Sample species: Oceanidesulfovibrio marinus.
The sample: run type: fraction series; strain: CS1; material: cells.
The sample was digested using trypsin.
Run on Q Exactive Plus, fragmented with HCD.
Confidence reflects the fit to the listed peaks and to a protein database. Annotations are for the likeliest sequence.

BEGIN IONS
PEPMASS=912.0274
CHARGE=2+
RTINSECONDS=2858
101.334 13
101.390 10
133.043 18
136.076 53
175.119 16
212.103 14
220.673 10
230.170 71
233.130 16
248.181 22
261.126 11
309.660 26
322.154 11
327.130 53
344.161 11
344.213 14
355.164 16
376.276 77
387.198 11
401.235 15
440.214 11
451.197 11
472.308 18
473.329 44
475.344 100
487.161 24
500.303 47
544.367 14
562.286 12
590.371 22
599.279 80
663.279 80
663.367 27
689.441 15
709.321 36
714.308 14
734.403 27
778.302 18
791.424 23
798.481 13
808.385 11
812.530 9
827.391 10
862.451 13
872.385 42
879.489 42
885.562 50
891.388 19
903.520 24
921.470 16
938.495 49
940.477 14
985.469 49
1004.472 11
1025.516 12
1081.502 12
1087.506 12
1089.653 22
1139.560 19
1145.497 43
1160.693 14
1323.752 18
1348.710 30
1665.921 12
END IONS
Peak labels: imm Y 136.076, intact tag 230.170, b1 344.213, y1 376.276, b2 401.235, a3 472.308, y2 475.344, b3 500.303, y3 590.371, b4 663.367, y4 689.441, b5 734.403, b6 791.424, y6 885.562, precursor-NH3²⁺ 903.520, b7-NH3 921.470, b7 938.495, y8 1089.653, y9 1160.693, y10 1323.752, b11 1348.710
Putative peptide: [+229.1629]-NGVYAGFPVVDVK[+229.1629] (near certain, 99%)
PTMs: a TMT 6/10/11-plex tag on the N-terminus and a TMT 6/10/11-plex tag on K13
Theoretical neutral mass: 1822.0395 Da
Precursor error: +0.4 ppm
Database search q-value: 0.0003
Source protein: Elongation factor G (fusA, A0A6P1ZH09)
Precursor neutral mass: 1822.040 Da
Residues whose order the peaks leave open: P8-V9